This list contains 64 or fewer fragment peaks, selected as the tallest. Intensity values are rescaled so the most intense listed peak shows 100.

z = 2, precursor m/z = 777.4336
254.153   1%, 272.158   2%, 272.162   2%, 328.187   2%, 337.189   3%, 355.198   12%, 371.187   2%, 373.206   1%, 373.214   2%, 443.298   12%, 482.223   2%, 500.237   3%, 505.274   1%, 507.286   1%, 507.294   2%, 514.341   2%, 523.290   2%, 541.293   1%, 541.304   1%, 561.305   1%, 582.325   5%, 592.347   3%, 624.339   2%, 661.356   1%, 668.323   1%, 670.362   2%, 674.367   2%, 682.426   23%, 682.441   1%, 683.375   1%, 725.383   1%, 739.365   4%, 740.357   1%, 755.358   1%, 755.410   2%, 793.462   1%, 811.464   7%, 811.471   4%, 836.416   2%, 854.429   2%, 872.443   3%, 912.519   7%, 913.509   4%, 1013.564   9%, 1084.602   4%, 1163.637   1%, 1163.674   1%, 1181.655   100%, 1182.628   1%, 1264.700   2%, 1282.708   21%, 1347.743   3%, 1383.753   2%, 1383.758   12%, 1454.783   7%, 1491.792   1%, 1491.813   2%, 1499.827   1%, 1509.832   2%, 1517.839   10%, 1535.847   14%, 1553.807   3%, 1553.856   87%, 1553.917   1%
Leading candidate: VATTPATTEPAAPAKK, 99%
Mods: none | Formula: C68H116N18O23 | Calculated mass: 1552.8461 Da | Mass error: +4.2 ppm | Source protein: DUF1573 domain-containing protein (D1632_06425, A0A3M7LBB2) | Position in protein: 126-141 | Specificity: one end was not made by the enzyme
Labelled peaks: y12 (1181.655), prec (1553.856), y7 (682.426), y13 (1282.708), b4-H2O (355.198), y4 (443.298), y10 (1013.564), y15 (1454.783), y9 (912.519), y12-H2O(2+) (582.325), y11 (1084.602), y8 (811.471), int(PAAP) (337.189), int(PATTE) (500.237), b9 (872.443), b9-H2O (854.429), y14 (1383.753), y5 (514.341), b6-H2O (523.290), y13-H2O (1264.700), b7-H2O (624.339), b3 (272.162), y14-H2O(2+) (683.375), b3-H2O (254.153), b4 (373.206), y8-H2O (793.462), y12-H2O (1163.637), b8-H2O (725.383), b6 (541.293), y10(2+) (507.286)

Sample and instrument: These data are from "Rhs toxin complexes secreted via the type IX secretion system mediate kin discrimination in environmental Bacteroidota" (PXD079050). The sample was prepared from Chryseobacterium nematophagum. The sample: material: culture supernatant (secreted proteins); time: overnight culture; extract: TCA precipitation. Digest: trypsin. Acquisition was done on timsTOF HT.